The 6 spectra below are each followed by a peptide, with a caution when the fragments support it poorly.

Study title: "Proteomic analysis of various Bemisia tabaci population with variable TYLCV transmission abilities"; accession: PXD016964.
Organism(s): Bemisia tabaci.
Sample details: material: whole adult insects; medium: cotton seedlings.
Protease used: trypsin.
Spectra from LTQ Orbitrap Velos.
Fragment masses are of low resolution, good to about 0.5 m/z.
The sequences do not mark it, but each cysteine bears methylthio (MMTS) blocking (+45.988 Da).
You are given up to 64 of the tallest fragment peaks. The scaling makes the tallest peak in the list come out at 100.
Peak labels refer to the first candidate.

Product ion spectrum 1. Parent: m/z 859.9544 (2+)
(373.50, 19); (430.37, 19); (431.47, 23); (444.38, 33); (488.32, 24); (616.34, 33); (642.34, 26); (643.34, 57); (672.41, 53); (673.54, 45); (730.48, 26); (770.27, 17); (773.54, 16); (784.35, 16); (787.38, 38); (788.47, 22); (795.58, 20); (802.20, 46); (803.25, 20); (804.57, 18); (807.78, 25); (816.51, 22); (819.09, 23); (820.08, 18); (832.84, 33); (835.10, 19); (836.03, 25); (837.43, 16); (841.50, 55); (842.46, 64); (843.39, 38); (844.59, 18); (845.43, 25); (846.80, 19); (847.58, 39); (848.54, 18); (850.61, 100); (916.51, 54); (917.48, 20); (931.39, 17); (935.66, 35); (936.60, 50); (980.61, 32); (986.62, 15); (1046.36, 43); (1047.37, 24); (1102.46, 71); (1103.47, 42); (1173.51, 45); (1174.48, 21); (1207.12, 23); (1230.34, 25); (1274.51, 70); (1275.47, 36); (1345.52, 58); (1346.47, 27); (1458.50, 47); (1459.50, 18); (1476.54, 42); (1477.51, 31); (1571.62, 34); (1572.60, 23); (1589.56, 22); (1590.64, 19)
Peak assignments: 488.32 is y4; 672.41 is y6 +AI; 787.38 is y7 +D; 916.51 is y8 +E; 1102.46 is y9 +W; 1173.51 is y10 +A; 1274.51 is y11 +T; 1476.54 is y13 +SD; 1589.56 is y14 +L; 795.58 is y14^2+; 444.38 is b4; 616.34 is b6 +TA; 802.20 is b7 +W; 931.39 is b8 +E; 1046.36 is b9 +D; 1230.34 is b11 +AI; 1345.52 is b12 +D; 1458.50 is b13 +L; 1571.62 is b14 +I; 770.27 is y7-17; 784.35 is b7-18; 850.61 is prec-18^2+; 788.47 is y7 isotope; 803.25 is b7 isotope; 917.48 is y8 isotope; 1047.37 is b9 isotope; 1103.47 is y9 isotope; 1174.48 is y10 isotope; 1275.47 is y11 isotope; 1346.47 is b12 isotope; 1459.50 is b13 isotope; 1477.51 is y13 isotope; 1572.60 is b14 isotope; 1590.64 is y14 isotope
Putative peptide: KLSDTAWEDAIDLIK picked at isotope +1 (high, 99%)
Elemental formula: C77H124N18O26
Intensity explained: 59%
Bond coverage: 12 of 14
Protein: Ferritin (Fer1, K9UVP3)
Protein positions: 91-105

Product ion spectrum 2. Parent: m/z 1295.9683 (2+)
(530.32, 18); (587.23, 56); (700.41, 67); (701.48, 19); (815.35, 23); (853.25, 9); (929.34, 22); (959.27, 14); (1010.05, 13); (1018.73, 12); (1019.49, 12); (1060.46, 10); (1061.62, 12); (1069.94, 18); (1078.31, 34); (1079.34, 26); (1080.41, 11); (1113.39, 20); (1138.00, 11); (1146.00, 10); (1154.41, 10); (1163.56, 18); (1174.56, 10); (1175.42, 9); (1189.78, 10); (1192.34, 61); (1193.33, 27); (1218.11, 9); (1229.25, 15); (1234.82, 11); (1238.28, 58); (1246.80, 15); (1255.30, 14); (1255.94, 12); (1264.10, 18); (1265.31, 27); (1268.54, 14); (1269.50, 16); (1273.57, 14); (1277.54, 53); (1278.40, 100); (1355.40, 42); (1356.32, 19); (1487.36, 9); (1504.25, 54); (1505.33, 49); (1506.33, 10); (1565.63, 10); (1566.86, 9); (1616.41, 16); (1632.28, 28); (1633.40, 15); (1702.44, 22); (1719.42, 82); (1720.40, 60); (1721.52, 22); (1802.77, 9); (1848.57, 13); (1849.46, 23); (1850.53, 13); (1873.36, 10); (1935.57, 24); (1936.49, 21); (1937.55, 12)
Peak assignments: 530.32 is y4; 587.23 is y5 +G; 700.41 is y6 +I; 815.35 is y7 +D; 929.34 is y8 +N; 1078.31 is y9 +C; 1192.34 is y10 +N; 1355.40 is y11 +Y; 1504.25 is y12 +C; 1632.28 is y13 +Q; 1719.42 is y14 +S; 1848.57 is y15 +E; 1935.57 is y16 +S; 1018.73 is y17^2+ +T; 1163.56 is y20^2+ +TST; 1238.28 is y21^2+ +C; 1487.36 is y12-17; 1702.44 is y14-17; 853.25 is b8-18; 1218.11 is b11-17; 1873.36 is b16-17; 701.48 is y6 isotope; 1079.34 is y9 isotope; 1193.33 is y10 isotope; 1356.32 is y11 isotope; 1505.33 is y12 isotope; 1633.40 is y13 isotope; 1720.40 is y14 isotope; 1936.49 is y16 isotope
Putative peptide: DCTSTTSESQCYNCNDIGHFAR picked at isotope +1 (medium, 80%); alternatively DCTSTTSESQ[Deamidated]CYNCNDIGHFAR (very low, 10%)
The extra dalton could be deamidation or an isotope peak.
Protein: CCHC-type domain-containing protein (BEMITA_LOCUS10925, A0A9P0CEG2)
Protein positions: 72-93

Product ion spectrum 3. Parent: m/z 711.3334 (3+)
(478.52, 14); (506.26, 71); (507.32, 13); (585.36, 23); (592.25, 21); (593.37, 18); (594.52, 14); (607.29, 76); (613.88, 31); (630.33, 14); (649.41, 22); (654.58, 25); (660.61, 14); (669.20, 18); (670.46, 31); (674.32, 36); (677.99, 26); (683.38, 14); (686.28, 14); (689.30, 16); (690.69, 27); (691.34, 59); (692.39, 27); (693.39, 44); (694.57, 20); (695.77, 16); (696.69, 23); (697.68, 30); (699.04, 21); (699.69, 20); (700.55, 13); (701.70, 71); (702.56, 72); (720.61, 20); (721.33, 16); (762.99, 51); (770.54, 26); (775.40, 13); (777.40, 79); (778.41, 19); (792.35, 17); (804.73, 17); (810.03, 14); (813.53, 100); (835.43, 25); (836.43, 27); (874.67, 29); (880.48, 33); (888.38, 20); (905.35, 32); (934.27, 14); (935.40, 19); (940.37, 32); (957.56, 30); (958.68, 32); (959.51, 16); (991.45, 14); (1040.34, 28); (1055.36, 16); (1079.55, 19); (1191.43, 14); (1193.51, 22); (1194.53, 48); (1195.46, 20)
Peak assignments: 506.26 is y4; 607.29 is y5 +T; 777.40 is y7 +GL; 940.37 is y8 +Y; 585.36 is y10^2+ +ND; 613.88 is y11^2+ +G; 670.46 is y12^2+ +L; 721.33 is y13^2+ +T; 770.54 is y14^2+ +V; 592.25 is b5; 691.34 is b6 +V; 792.35 is b7 +T; 905.35 is b8 +L; 1191.43 is b11 +GND; 677.99 is b12^2+ +Y; 762.99 is b14^2+ +GL; 813.53 is b15^2+ +T; 674.32 is b6-17; 888.38 is b8-17; 507.32 is y4 isotope; 692.39 is b6 isotope; 778.41 is y7 isotope
Putative peptide: AQDNYVTLGNDYGLTPICK picked at isotope +1 (high, 99%)
Elemental formula: C92H143N23O31S2
Intensity explained: 45%
Bond coverage: 9 of 18
Protein: Fatty acid synthase (BEMITA_LOCUS7657, A0A9P0F5D1)
Protein positions: 2353-2371

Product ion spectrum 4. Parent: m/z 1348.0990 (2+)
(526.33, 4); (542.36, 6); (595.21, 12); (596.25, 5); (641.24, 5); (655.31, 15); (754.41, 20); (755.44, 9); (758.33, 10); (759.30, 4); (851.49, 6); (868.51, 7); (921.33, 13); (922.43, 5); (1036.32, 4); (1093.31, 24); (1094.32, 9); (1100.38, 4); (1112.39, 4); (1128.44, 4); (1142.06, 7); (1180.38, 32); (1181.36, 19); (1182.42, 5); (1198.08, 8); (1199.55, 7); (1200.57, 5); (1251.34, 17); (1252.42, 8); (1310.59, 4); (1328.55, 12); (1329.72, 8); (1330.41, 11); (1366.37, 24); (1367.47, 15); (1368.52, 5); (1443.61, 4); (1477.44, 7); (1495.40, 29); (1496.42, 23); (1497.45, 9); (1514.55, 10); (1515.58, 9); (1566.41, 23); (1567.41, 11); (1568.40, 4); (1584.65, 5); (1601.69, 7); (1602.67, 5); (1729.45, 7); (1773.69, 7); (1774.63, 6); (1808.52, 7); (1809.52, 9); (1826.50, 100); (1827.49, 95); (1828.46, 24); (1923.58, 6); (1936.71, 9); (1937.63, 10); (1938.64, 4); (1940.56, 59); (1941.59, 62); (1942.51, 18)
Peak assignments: 595.21 is y5; 758.33 is y6 +Y; 921.33 is y7 +Y; 1036.32 is y8 +D; 1093.31 is y9 +G; 1180.38 is y10 +S; 1251.34 is y11 +A; 1366.37 is y12 +D; 1495.40 is y13 +E; 1566.41 is y14 +A; 1729.45 is y15 +Y; 1826.50 is y16 +P; 1940.56 is y17 +N; 1198.08 is y21^2+; 526.33 is b5; 655.31 is b6 +E; 754.41 is b7 +V; 868.51 is b8 +N; 1128.44 is b10 +PY; 1199.55 is b11 +A; 1328.55 is b12 +E; 1443.61 is b13 +D; 1514.55 is b14 +A; 1601.69 is b15 +S; 1773.69 is b17 +GD; 1936.71 is b18 +Y; 1477.44 is y13-18; 1808.52 is y16-18; 1923.58 is y17-17; 851.49 is b8-17; 1310.59 is b12-18; 1584.65 is b15-17; 1100.38 is a10; 596.25 is y5 isotope; 755.44 is b7 isotope; 759.30 is y6 isotope; 922.43 is y7 isotope; 1094.32 is y9 isotope; 1181.36 is y10 isotope; 1200.57 is b11 isotope; 1252.42 is y11 isotope; 1329.72 is b12 isotope; 1367.47 is y12 isotope; 1496.42 is y13 isotope; 1515.58 is b14 isotope; 1567.41 is y14 isotope; 1602.67 is b15 isotope; 1774.63 is b17 isotope; 1809.52 is y16-18 isotope; 1827.49 is y16 isotope; 1937.63 is b18 isotope; 1941.59 is y17 isotope
Putative peptide: DALLIEVNPYAEDASGDYYCLDAK picked at isotope +1 (high, 99%)
Elemental formula: C118H176N26O42S2
Intensity explained: 89%
Bond coverage: 16 of 23
Protein: Succinate--CoA ligase [ADP-forming] subunit beta, mitochondrial (BEMITA_LOCUS5325, A0A9P0A829)
Protein positions: 238-261

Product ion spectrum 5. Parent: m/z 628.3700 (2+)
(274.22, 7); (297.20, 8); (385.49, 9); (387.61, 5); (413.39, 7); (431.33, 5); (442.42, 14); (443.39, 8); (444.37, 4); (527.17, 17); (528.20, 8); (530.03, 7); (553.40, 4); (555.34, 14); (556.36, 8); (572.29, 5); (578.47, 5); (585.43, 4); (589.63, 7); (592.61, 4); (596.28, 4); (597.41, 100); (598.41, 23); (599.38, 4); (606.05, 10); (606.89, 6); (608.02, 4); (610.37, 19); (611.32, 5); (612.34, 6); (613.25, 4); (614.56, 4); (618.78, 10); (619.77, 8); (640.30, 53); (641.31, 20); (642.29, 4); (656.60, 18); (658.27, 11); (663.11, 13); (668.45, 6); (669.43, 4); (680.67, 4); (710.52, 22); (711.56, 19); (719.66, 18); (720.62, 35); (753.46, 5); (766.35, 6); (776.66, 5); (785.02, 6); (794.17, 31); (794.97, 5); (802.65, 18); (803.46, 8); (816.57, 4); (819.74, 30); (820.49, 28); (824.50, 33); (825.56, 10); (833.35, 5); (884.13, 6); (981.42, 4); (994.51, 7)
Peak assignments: 274.22 is y2 +VR; 597.41 is y5 +PLI; 710.52 is y6 +I; 824.50 is y7 +N; 994.51 is y9 +GL; 431.33 is b4; 658.27 is b6 +NI; 981.42 is b9 +PLI; 527.17 is b5-18; 640.30 is b6-18; 618.78 is prec-18^2+; 598.41 is y5 isotope; 825.56 is y7 isotope
Putative peptide: EMGLNIPLIVR picked at isotope +1 (high, 99%)
Elemental formula: C56H99N15O15S
Intensity explained: 38%
Bond coverage: 5 of 10
Protein: Succinate--CoA ligase [GDP-forming] subunit beta, mitochondrial (BEMITA_LOCUS2141, A0A9P0A1W0)
Protein positions: 411-421

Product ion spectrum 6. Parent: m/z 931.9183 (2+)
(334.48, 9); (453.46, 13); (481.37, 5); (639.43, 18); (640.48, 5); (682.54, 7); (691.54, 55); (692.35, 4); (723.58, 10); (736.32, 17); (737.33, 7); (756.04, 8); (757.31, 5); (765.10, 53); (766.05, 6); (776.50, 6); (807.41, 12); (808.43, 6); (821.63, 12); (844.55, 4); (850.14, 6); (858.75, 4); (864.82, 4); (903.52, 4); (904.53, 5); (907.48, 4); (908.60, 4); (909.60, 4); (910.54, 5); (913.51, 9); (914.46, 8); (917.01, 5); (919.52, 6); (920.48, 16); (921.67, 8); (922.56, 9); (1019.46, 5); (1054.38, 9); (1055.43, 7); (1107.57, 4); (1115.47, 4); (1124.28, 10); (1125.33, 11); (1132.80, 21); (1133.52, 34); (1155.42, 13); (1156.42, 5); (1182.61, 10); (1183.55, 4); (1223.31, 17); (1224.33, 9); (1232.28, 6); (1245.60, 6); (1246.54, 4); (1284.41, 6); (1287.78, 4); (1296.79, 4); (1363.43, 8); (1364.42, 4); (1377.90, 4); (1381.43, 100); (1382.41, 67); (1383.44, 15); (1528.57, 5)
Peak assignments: 639.43 is y5; 776.50 is y6 +H; 1054.38 is y8 +EC; 1155.42 is y9 +T; 1284.41 is y10 +E; 1381.43 is y11 +P; 691.54 is y11^2+; 1528.57 is y12 +F; 765.10 is y12^2+; 821.63 is y13^2+ +L; 481.37 is b4; 1223.31 is b10; 907.48 is y7-18; 1363.43 is y11-18; 756.04 is y12-18^2+; 919.52 is b8-18; 922.56 is prec-18^2+; 640.48 is y5 isotope; 1055.43 is y8 isotope; 1156.42 is y9 isotope; 1224.33 is b10 isotope; 1382.41 is y11 isotope
Putative peptide: YGLFPETECHPTFFK picked at isotope +1 (high, 99%)
Elemental formula: C88H120N18O23S2
Intensity explained: 56%
Bond coverage: 8 of 14
Protein: Apolipophorins (BEMITA_LOCUS5570, A0A9P0F084)
Protein positions: 3345-3359